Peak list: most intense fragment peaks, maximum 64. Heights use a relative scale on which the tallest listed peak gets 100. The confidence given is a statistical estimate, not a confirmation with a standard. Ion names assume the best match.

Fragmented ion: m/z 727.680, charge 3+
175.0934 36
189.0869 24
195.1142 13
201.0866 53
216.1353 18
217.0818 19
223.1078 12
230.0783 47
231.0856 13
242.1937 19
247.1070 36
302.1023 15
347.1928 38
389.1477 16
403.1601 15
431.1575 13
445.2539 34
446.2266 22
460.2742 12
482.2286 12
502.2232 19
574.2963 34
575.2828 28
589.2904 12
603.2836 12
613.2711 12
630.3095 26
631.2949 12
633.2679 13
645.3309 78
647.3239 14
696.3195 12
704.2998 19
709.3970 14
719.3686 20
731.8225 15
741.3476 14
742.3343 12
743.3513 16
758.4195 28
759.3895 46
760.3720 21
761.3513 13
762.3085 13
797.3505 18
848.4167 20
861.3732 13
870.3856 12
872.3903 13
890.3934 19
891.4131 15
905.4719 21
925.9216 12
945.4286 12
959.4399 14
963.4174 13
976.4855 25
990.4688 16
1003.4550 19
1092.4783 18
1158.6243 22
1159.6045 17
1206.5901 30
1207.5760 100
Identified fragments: y(3) +KEA = 347.1928 | y(4) +L = 460.2742 | y(6) +MQ = 719.3686 | y(7) +E = 848.4167 | y(8) +Q = 976.4855 | y(15)++ = 925.9216 | b(6) = 704.2998 | b(8) +KM = 963.4174 | b(9) +E = 1092.4783 | b(10)++ +I = 603.2836 | b(12)++ +QE = 731.8225 | b(13)++ +M = 797.3505 | b(14)++ +Q = 861.3732 | y(2)-H2O = 201.0866 | y(8)-NH3 = 959.4399 | b(8)-H2O = 945.4286 | a(2) = 175.0934 | internal QEM = 389.1477
Best match: AMKDEEKMEIQEMQLKEA
Chance of being right: 75%
Not ruled out: AMKDEEKMELQEMQLKEA (confidence 25%)
These differ only by I and L, which have the same mass.

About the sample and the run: Sample source (organism): Homo sapiens. Healthy donors gave serum before a meal and 3, 5, 7 and 9 h after a meal to follow how microbiota-derived (non-human) peptides in the bloodstream change over time after food intake. Serum peptidomes were searched against a combined human and human-microbiota protein database. Conditions of this sample: material: blood serum; clinical group: healthy; extract: endogenous peptides (below 10 kDa ultrafiltrate, C18 desalted). Protease: none. Instrument | Q Exactive HF.